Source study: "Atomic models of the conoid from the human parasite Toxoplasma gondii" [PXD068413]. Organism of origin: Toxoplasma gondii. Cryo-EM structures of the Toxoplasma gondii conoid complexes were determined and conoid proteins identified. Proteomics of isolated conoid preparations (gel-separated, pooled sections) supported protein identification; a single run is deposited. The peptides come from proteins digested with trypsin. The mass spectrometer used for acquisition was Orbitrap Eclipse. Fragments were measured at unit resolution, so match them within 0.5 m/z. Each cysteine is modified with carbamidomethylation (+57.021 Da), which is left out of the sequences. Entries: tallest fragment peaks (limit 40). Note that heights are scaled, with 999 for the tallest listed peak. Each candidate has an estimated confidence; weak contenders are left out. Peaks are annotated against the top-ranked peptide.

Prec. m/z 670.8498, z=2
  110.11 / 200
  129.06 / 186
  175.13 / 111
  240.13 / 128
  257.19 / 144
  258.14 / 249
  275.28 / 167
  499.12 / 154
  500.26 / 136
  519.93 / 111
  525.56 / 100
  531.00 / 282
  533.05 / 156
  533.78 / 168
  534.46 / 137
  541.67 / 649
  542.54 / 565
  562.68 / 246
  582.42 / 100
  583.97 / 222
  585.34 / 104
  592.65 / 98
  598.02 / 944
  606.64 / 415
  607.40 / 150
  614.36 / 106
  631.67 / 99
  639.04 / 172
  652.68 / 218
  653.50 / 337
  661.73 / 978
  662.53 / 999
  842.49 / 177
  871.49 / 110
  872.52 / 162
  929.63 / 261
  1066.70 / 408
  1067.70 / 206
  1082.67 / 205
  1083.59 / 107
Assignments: 110.11 -> imm H, 257.19 -> y2-H2O, 258.14 -> y2-NH3, 275.28 -> y2, 499.12 -> y4, 585.34 -> b5, 606.64 -> y11++, 661.73 -> p-H2O++, 842.49 -> b8, 871.49 -> y8, 929.63 -> b9, 1066.70 -> b10, 1067.70 -> b10 isotope
Top candidate: EAIRDTGVSHQK
Estimated probability: 99%
Could also be: nothing close
Modified residues: none
Mass error: +0.5 ppm
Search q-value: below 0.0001
Protein: Rhoptry protein ROP9 (ROP9, S8F3X8)
Location: 68-79
Precursor neutral mass: 1339.685 Da
Stretches of unproven order: A2-R4, T6-V8, Q11-K12